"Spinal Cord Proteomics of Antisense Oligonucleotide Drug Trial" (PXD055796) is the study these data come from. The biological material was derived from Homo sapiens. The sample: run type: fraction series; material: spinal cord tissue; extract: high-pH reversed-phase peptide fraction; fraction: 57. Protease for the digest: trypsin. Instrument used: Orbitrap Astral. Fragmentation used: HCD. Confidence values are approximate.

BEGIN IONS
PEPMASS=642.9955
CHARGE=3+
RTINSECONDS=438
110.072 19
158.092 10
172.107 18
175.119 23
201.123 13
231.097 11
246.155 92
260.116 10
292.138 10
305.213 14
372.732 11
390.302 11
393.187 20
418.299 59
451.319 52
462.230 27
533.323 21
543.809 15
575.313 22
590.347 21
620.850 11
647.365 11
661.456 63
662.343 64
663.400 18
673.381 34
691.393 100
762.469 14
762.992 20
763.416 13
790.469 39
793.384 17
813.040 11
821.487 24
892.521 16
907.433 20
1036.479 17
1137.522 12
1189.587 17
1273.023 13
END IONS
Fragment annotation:
691.393 → b4
246.155 → y2
662.343 → y6
418.299 → b1
790.469 → b5
673.381 → b4-H2O
462.230 → y4
175.119 → y1
575.313 → y5
590.347 → b3
533.323 → b2
907.433 → y8
663.400 → a4
1036.479 → y9
793.384 → y7
762.469 → a5
305.213 → tag ion
201.123 → internal-TV
1137.522 → y10
390.302 → a1
231.097 → internal-TE
158.092 → y1-NH3
Sequence: [TMTpro]-IN[Deamidated]GTVTENMSLTDAR
Posterior probability: 99%
Elemental formula: C73[13C]7H136N20[15N]2O30S | Precursor mass error: -2.2 ppm | Bonds covered: 13 of 14 | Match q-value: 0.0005 | Protein: Tight junction protein 2 (TJP2, Q9UDY2) | Residues: 353-367 | Residues whose order the peaks leave open: T12-D13